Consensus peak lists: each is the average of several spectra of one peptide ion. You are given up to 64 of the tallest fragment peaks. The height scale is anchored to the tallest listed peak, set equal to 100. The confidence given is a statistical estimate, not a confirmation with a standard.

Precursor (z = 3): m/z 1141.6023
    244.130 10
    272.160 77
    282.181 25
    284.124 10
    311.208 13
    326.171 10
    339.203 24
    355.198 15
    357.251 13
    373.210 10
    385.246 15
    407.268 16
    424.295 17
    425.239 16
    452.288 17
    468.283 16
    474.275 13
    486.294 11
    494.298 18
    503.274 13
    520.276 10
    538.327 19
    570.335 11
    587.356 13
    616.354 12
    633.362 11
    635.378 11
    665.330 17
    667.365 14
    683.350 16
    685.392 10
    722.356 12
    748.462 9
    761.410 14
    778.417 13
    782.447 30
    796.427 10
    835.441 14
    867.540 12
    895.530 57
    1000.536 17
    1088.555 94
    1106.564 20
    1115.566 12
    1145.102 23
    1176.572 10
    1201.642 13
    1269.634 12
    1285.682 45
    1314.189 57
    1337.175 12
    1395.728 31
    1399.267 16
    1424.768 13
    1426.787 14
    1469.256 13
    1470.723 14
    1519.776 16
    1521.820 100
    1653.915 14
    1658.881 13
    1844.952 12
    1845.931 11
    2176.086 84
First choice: TGLITFYGPALIPSFGEHPPLVDITYESFIK
Posterior probability: 0.99
Chemical formula: C165H244N34O45 | Monoisotopic mass: 3421.7850 Da | Matched intensity: 65% | Backbone bonds with an ion: 17 of 30 | Stretches of unproven order: T1-L3, P9-A10, P13-F15, G16-E17, P20-V22, I24-E27, F29-K31
Labelled peaks: y13 (1521.820), y19 2+ (1088.555), y19 (2176.086), b3 (272.160), y24 2+ (1314.189), y23 2+ (1285.682), y25 2+ (1395.728), int PAL (282.181), int GPAL (339.203), y20 2+ (1145.102), int PLVDI (538.327), y4 (494.298), y8 (1000.536), y3 (407.268), y27 2+ (1519.776), b5-H2O (468.283), int PLVD (425.239), b4 (385.246), b8-H2O (835.441), y13 2+ (761.410), y14 (1658.881), y26 2+ (1469.256), a4 (357.251), y21 2+ (1201.642), b7-H2O (778.417), y12 (1424.768), y16 (1844.952), y9 (1115.566), y16 isotope (1845.931), int PPLVDI (635.378), b6 (633.362), b5 (486.294), b7 (796.427)

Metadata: The sample material stems from Escherichia coli. The data were collected using HCD fragmentation.